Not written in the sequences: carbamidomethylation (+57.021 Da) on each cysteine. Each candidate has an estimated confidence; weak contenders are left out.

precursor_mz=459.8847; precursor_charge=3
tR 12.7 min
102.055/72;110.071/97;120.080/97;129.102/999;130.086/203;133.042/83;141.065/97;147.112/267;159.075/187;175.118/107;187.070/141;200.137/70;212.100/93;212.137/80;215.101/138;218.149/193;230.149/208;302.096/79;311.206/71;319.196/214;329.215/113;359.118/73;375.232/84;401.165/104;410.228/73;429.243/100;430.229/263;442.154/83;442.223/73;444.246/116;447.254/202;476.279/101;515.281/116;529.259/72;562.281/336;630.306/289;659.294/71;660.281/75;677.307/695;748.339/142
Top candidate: TKVDADAN[Deamidated]DQTAK [very high, 98%]
Modifications: deamidation on N8
Precursor mass error: -7.0 ppm
Explained intensity: 83%
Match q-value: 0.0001
Protein: HSP90B (MEDL_30224, A0A8S3SEB5)
Residues: 362-374
Species: Mytilus edulis
Measured neutral mass: 1376.632 Da
Marked peaks: 147.112: y1 | 218.149: y2 | 319.196: y3 | 447.254: y4 | 562.281: y5 | 677.307: y6 | 748.339: y7 | 230.149: b2 | 329.215: b3 | 444.246: b4 | 515.281: b5 | 630.306: b6 | 129.102: y1-H2O | 130.086: y1-NH3 | 200.137: y2-H2O | 429.243: y4-H2O | 430.229: y4-NH3 | 659.294: y6-H2O | 660.281: y6-NH3 | 212.137: b2-H2O | 311.206: b3-H2O | 159.075: internal DA-CO | 187.070: internal DA | 215.101: internal VD | 302.096: internal DAD | 359.118: internal N[Deamidated]DQ | 401.165: internal VDAD

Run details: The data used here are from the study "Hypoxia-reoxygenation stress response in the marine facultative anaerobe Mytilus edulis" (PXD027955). Sample source (organism): Mytilus edulis. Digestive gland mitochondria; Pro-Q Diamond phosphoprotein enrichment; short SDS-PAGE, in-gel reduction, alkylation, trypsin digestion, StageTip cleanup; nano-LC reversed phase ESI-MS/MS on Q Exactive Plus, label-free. Recorded for this sample: material: digestive gland mitochondria; extract: phosphoprotein enrichment; treatment: normoxic control. For digestion, trypsin was used.